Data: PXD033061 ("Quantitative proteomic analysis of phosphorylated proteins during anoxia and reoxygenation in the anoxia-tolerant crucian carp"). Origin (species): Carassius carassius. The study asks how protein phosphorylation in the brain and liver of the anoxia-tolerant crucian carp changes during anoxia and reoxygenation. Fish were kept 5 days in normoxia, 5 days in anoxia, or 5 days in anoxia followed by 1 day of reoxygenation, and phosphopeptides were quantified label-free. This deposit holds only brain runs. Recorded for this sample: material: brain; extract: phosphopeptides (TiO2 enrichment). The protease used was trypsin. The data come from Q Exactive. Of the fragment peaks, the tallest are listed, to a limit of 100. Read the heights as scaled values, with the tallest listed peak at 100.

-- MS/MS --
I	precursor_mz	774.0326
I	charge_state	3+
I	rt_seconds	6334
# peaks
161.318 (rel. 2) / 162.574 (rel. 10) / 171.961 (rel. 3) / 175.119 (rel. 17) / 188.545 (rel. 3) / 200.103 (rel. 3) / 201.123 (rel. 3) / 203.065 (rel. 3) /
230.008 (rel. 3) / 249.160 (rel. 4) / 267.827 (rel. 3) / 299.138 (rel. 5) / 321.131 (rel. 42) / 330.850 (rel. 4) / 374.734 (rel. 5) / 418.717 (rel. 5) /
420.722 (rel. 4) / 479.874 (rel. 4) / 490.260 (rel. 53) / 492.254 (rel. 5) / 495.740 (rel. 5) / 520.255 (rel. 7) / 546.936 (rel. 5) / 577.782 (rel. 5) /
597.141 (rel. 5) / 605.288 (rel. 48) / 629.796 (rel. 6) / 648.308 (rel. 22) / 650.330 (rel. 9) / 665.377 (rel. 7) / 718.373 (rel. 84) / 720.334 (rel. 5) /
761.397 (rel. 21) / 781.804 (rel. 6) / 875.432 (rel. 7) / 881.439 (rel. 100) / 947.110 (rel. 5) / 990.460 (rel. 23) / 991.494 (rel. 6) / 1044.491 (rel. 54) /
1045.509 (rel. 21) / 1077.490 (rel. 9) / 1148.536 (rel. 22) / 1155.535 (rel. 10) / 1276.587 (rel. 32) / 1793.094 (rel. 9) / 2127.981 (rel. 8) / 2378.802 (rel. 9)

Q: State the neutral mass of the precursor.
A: Multiplying (m/z − 1.00728) by 3 gives a neutral mass of 2319.076 Da.

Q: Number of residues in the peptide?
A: Residue count: 19.

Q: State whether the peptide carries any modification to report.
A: None.

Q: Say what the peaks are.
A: y(1) +R 175.119, y(4) +SLD 490.260, y(5) +D 605.288, y(6) +L 718.373, y(7) +Y 881.439, y(8) +Y 1044.491, b(4) 520.255, b(5) +Q 648.308, b(6) +L 761.397, b(7) +N 875.432, b(8) +D 990.460, b(8)++ 495.740, b(9) +S 1077.490, b(10) +A 1148.536, b(11) +Q 1276.587, b(12)++ +Y 720.334, y(9)-NH3 1155.535, y(9)-H2O++ 577.782, b(11)-H2O++ 629.796, b(18)-H2O 2127.981, a(4) 492.254, int(AQ) 200.103, int(SL) 201.123, int(DS) 203.065

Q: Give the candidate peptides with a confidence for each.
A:
1. AREYQLNDSAQYYLDSLDR [0.99]